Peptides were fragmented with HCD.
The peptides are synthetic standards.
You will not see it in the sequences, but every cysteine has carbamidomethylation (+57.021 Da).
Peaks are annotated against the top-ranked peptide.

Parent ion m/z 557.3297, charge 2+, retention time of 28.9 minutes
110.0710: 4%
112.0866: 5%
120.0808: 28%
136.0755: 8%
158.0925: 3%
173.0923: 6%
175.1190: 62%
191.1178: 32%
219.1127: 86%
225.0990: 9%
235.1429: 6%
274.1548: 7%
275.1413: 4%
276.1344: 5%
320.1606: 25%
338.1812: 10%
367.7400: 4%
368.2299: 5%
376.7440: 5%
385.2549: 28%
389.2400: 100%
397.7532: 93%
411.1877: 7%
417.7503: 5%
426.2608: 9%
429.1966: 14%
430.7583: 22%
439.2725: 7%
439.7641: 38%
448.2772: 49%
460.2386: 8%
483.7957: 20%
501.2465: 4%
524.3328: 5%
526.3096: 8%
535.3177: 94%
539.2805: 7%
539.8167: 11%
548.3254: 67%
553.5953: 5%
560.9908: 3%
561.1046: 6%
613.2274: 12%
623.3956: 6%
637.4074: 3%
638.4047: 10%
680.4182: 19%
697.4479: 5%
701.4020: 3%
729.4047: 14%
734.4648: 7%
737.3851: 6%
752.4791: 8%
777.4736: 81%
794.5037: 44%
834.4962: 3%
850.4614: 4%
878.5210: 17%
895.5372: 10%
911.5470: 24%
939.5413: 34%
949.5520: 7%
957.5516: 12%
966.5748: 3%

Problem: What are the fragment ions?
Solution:
ion	m/z
imm. R-NH3	112.0866
imm. F	120.0808
y1-NH3	158.0925
int. AT	173.0923
y1	175.1190
a2	191.1178
b2	219.1127
b3	320.1606
y3-NH3	368.2299
y3	385.2549
y7-NH3++	389.2400
y7++	397.7532
y8-H2O++	439.2725
y8-NH3++	439.7641
y8++	448.2772
y9++	483.7957
y4-NH3	524.3328
p-H2O++	548.3254
y5-NH3	623.3956
y6-NH3	680.4182
y6	697.4479
b7	729.4047
y7-NH3	777.4736
y7	794.5037
y8-NH3	878.5210
a9	911.5470
b9	939.5413
y9-NH3	949.5520

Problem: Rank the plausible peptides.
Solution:
- FATPGVRPLR - 99%

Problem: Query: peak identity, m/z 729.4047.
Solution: That's b7 at m/z 729.4047, in other words the first 7 residues (FATPGVR), charge 1+.